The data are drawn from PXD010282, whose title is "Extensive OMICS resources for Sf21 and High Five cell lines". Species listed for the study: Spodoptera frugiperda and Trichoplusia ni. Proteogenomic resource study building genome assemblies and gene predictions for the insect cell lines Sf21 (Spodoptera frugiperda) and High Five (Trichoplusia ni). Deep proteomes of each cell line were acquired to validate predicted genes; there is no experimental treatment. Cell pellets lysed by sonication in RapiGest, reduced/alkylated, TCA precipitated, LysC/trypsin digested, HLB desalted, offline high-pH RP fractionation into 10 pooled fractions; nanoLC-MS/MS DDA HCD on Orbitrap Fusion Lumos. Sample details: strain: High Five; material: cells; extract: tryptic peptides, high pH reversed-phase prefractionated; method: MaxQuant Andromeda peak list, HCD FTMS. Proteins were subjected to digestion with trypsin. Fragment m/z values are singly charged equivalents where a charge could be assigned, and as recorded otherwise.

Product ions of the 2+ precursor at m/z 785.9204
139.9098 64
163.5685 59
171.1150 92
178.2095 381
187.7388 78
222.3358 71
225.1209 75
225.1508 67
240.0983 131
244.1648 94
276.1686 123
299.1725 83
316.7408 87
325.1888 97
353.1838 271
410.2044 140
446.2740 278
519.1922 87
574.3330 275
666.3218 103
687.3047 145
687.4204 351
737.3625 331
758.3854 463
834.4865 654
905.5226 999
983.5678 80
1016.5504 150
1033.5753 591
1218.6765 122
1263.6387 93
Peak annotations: 276.1686 y2; 446.2740 y4; 574.3330 y5; 687.4204 y6; 834.4865 y7; 905.5226 y8; 1033.5753 y9; 1218.6765 y11; 240.0983 b2; 353.1838 b3; 410.2044 b4; 666.3218 b6; 737.3625 b7; 1016.5504 y9-NH3; 325.1888 a3; 171.1150 int. LG; 299.1725 int. QLG
Possible identities:
  [-17.0265]-QQLGQQAFLQAVTR (firm, 99%)
Chemical formula: C69H111N21O21 | Mass error: -0.1 ppm | Intensity explained: 72% | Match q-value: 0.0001 | Order not shown by the fragments: Q1-Q2, A11-V12, T13-R14